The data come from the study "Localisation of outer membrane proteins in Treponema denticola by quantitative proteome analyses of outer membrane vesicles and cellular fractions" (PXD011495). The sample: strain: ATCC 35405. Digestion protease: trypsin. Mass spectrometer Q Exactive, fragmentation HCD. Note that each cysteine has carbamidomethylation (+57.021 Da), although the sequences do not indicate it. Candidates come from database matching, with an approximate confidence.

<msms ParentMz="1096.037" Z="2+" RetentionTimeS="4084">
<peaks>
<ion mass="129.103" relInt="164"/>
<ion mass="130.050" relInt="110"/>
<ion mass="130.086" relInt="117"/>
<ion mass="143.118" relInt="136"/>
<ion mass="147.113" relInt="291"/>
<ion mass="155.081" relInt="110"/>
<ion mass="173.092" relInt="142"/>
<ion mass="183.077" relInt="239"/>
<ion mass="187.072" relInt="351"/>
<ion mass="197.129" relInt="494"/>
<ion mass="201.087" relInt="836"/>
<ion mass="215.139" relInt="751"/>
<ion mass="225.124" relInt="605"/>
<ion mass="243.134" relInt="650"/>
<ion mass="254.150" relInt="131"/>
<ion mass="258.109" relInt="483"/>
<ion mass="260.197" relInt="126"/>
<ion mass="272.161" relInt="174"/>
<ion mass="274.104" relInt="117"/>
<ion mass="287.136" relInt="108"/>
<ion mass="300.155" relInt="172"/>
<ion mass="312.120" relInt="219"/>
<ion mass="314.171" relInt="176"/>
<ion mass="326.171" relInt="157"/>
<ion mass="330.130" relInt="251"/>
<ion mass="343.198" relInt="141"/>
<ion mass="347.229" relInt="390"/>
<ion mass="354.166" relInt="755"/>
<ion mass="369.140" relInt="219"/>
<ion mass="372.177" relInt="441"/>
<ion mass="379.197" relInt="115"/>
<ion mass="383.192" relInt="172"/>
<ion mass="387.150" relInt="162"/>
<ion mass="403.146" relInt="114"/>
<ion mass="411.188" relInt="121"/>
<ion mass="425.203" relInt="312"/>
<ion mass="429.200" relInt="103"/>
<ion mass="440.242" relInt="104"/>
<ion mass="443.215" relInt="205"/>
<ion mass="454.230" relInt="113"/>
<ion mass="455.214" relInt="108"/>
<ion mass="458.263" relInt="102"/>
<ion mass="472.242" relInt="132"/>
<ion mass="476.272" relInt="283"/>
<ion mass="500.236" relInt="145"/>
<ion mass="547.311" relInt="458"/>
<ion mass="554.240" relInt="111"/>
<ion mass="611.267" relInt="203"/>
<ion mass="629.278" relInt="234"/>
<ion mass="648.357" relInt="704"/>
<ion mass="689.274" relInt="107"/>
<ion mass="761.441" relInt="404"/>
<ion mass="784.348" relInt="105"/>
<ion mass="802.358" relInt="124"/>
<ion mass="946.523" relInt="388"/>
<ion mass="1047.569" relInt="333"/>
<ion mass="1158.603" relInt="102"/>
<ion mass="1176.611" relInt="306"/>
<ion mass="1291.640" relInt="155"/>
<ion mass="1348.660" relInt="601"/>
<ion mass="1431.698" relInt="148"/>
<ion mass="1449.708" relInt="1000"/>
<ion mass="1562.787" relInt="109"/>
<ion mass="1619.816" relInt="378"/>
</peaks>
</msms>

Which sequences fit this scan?
* ELEAEGITGDETGQLTAESLK, probability 99%

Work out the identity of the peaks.
147.113 (y(1)), 260.197 (y(2)), 347.229 (y(3)), 476.272 (y(4)), 547.311 (y(5)), 648.357 (y(6)), 761.441 (y(7)), 946.523 (y(9)), 1047.569 (y(10)), 1176.611 (y(11)), 1291.640 (y(12)), 1348.660 (y(13)), 1449.708 (y(14)), 1562.787 (y(15)), 1619.816 (y(16)), 243.134 (b(2)), 372.177 (b(3)), 443.215 (b(4)), 629.278 (b(6)), 129.103 (y(1)-18), 130.086 (y(1)-17), 458.263 (y(4)-18), 1158.603 (y(11)-18), 1431.698 (y(14)-18), 225.124 (b(2)-18), 354.166 (b(3)-18), 425.203 (b(4)-18), 611.267 (b(6)-18), 215.139 (a(2)), 155.081 (internal TA-18), 173.092 (internal TA), 183.077 (internal EA-18), 187.072 (internal EG), 201.087 (internal EA), 254.150 (internal GIT-18), 258.109 (internal AEG), 272.161 (internal GIT), 274.104 (internal TGD), 287.136 (internal TGQ), 300.155 (internal EGI), 312.120 (internal EAE-18), 314.171 (internal LEA), 330.130 (internal EAE), 343.198 (internal QLT), 387.150 (internal EAEG), 403.146 (internal TGDE)

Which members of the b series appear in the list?
b2, b3, b4 and b6.

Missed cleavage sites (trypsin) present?
No.